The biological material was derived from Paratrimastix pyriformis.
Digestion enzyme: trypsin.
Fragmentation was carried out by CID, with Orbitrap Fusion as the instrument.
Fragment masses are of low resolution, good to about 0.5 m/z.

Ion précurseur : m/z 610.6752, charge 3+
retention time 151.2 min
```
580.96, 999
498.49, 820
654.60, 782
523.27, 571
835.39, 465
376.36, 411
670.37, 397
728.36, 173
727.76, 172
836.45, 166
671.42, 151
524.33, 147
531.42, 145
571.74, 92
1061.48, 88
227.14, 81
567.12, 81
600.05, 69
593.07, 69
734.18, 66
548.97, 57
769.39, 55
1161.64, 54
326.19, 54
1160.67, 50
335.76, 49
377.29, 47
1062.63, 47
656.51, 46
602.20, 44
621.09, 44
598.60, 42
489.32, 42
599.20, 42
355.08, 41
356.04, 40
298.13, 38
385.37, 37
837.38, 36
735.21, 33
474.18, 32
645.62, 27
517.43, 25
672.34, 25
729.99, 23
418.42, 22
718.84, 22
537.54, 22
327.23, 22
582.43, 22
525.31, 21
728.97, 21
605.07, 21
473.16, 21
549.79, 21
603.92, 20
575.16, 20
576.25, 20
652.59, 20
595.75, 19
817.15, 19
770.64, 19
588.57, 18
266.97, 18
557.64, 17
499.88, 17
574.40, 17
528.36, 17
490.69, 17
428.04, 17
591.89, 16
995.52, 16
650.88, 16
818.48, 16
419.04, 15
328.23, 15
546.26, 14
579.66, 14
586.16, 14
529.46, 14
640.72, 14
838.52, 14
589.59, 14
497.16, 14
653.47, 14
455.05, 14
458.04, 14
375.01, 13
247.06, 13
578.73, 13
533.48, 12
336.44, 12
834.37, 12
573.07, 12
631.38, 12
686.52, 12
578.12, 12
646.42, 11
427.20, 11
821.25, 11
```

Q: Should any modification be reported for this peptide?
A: Yes. The peptide carries the following: a TMT 6/10/11-plex tag on the N-terminus and a TMT 6/10/11-plex tag on K11.

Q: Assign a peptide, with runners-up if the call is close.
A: [TMT6plex]-EDFLTPEVFFK[TMT6plex]
Match probability: 99%
Alternatives: -

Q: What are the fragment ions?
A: 335.76 y3²⁺, 376.36 y1, 377.29 y1 iso1, 474.18 b2, 498.49 y6²⁺, 523.27 y2, 524.33 y2 iso1, 531.42 b7²⁺, 548.97 y7²⁺, 571.74 b8-H2O²⁺, 580.96 b8²⁺, 654.60 b9²⁺, 670.37 y3, 671.42 y3 iso1, 718.84 b10-H2O²⁺, 728.36 b10²⁺, 769.39 y4, 835.39 b5, 836.45 b5 iso1, 1061.48 b7, 1062.63 b7 iso1, 1160.67 b8

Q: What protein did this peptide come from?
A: Linear gramicidin synthase subunit C (PAPYR_2616, A0ABQ8UQN4), residues 1741 to 1751.

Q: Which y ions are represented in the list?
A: y1, y2, y3, y4, y6 and y7.